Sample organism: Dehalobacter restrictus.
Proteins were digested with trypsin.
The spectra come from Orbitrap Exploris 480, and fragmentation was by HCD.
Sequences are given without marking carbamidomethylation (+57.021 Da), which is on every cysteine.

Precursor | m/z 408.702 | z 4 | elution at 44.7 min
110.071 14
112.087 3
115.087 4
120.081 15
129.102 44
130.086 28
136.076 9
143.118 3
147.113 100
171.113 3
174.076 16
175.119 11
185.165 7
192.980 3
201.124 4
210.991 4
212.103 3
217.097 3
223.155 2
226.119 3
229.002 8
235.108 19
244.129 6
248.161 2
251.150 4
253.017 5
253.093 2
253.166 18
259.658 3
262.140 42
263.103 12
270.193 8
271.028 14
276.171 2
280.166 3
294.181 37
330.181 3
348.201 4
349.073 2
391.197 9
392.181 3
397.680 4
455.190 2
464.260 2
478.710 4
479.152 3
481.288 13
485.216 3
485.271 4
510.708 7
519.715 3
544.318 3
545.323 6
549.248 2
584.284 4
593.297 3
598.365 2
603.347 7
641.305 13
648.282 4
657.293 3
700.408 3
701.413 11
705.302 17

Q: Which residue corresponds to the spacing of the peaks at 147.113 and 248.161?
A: That is a gap of 101.048, so it matches threonine (T) (residue mass 101.048).

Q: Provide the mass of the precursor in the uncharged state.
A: M = (m/z − 1.00728) × 4 = 1630.779 Da.

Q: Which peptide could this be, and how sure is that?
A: LRPNIEDHDFM(+15.99)TK
Confidence in the match: 99%

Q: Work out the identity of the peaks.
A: 147.113 = y1 | 129.102 = y1-H2O | 130.086 = y1-NH3 | 253.166 = b2-NH3 | 120.081 = F immonium | 110.071 = H immonium | 481.288 = b4 | 175.119 = b3-H2O++ | 270.193 = b2 | 510.708 = y8-H2O++ | 397.680 = y6++ | 593.297 = y5-CH4SO | 657.293 = y5 | 519.715 = y8++ | 112.087 = R-NH3 immonium | 248.161 = y2 | 464.260 = b4-NH3 | 455.190 = y7++

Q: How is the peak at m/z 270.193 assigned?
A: The signal at m/z 270.193 corresponds to b2, namely the first 2 residues (LR), charge 1+.

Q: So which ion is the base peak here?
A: The annotation at m/z 147.113 is y1, which stands for the last residue (K), charge 1+.